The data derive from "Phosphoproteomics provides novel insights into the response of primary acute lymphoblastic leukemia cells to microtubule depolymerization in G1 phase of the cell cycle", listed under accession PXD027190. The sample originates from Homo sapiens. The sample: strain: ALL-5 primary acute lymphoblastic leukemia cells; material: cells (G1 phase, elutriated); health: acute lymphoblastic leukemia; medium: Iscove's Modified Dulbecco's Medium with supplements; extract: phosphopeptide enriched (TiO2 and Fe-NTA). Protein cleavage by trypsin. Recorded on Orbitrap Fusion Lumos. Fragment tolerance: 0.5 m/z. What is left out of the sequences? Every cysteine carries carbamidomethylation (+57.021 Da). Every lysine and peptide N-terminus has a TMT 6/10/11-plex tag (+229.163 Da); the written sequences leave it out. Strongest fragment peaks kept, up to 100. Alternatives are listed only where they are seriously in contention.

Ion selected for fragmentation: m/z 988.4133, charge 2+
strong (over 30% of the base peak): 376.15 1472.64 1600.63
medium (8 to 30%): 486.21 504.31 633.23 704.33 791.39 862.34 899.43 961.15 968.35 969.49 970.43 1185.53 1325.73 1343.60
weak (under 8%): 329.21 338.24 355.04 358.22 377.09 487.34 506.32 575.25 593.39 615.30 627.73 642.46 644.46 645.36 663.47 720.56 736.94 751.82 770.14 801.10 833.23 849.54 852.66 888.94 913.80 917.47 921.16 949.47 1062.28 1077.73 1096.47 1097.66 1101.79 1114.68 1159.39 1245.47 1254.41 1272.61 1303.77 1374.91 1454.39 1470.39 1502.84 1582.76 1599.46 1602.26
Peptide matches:
  FES(ph)PESQASAEQPEM: 0.99
Precursor error: -0.0 ppm | Share of listed intensity explained: 79% | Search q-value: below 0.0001 | Source protein: Vacuolar protein sorting-associated protein 26A (VPS26A, O75436) | Residues: 313-327 | Measured neutral mass: 1974.812 Da
Annotation: y(3) (376.15), y(3) iso1 (377.09), y(4)-H2O (486.21), y(4)-H2O iso1 (487.34), y(4) (504.31), b(2) (506.32), b(3)-H3PO4 (575.25), y(5) (633.23), a(3) (645.36), y(6) (704.33), y(7) (791.39), y(8) (862.34), b(5) (899.43), b(6)-H2O (968.35), b(6)-H2O iso1 (969.49), b(7)-H2O (1096.47), b(7)-H2O iso1 (1097.66), b(7) (1114.68), b(8) (1185.53), b(9)-H2O (1254.41), b(9) (1272.61), y(12) (1303.77), b(10)-H2O (1325.73), b(10) (1343.60), b(11) (1472.64), b(12)-H3PO4 (1502.84), b(12)-H2O (1582.76), b(12) (1600.63)